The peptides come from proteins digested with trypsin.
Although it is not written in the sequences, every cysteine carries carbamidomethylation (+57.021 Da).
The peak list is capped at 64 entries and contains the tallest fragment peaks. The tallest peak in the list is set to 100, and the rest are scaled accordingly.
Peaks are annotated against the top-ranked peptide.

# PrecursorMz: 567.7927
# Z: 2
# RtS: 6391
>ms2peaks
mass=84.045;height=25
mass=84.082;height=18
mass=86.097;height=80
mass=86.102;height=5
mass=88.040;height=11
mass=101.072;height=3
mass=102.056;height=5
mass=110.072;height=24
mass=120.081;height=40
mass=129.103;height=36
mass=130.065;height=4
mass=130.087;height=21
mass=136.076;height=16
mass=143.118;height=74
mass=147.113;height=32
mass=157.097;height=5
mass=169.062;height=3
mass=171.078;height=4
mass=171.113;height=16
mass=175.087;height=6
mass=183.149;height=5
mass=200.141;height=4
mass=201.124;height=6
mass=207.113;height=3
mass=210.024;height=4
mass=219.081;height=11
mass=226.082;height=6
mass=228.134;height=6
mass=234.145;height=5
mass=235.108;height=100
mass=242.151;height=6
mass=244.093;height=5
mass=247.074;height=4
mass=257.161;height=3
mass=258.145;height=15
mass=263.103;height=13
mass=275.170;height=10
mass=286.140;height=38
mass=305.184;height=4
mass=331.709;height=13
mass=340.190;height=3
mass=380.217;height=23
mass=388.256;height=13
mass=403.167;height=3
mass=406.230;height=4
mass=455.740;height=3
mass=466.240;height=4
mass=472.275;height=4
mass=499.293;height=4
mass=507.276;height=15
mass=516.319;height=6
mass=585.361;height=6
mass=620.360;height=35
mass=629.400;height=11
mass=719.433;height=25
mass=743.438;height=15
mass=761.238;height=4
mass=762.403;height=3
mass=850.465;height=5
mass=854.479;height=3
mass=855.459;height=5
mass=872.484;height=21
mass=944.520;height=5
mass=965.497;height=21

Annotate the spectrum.
mz,ion
147.113,y1 +K
275.170,y2 +Q
388.256,y3 +I
516.319,y4 +Q
629.400,y5 +L
743.438,y6 +N
872.484,y7 +E
263.103,b2 +DF
129.103,y1-H2O
130.087,y1-NH3
257.161,y2-H2O
258.145,y2-NH3
499.293,y4-NH3
854.479,y7-H2O
855.459,y7-NH3
88.040,a1
235.108,a2
200.141,int(NL-CO)
226.082,int(EN-H2O)
228.134,int(NL)
242.151,int(LQ)
244.093,int(EN)
84.045,imm. E-H2O
84.082,imm. K-NH3
86.097,imm. L/I
101.072,imm. Q
102.056,imm. E
120.081,imm. F

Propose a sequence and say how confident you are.
DFENLQIQK
ID confidence: very high
Lower-ranked matches: none